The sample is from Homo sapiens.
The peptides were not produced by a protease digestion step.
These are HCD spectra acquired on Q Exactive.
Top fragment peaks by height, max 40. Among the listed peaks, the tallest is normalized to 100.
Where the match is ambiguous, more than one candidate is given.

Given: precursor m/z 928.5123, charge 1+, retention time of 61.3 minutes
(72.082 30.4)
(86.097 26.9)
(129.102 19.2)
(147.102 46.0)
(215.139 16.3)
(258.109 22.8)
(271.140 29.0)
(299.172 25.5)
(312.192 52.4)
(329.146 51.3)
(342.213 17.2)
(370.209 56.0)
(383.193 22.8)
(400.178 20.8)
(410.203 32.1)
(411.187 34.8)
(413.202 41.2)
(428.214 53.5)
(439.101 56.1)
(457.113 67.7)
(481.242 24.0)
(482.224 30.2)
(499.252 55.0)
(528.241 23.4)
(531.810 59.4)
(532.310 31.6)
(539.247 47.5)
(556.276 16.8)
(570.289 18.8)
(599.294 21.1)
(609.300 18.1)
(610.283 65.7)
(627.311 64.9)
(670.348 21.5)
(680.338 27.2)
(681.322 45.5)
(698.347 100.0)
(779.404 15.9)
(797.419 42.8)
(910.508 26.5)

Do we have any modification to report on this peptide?
Modifications to report: none.

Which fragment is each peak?
258.109 -> b2 +QE, 329.146 -> b3 +A, 428.214 -> b4 +V, 499.252 -> b5 +A, 556.276 -> b6 +G, 627.311 -> b7 +A, 698.347 -> b8 +A, 797.419 -> b9 +V, 481.242 -> b5-H2O, 482.224 -> b5-NH3, 539.247 -> b6-NH3, 609.300 -> b7-H2O, 610.283 -> b7-NH3, 680.338 -> b8-H2O, 681.322 -> b8-NH3, 779.404 -> b9-H2O, 670.348 -> a8, 910.508 -> p-H2O, 271.140 -> int AGAA, 299.172 -> int AVAG, 72.082 -> imm V, 86.097 -> imm L/I

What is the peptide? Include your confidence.
QEAVAGAAVL
P(correct): 0.99
Competing matches: -

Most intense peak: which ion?
That peak, m/z 698.347, is b8: the first 8 residues (QEAVAGAA), charge 1+.

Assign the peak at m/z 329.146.
The signal at m/z 329.146 corresponds to b3, namely the first 3 residues (QEA), charge 1+.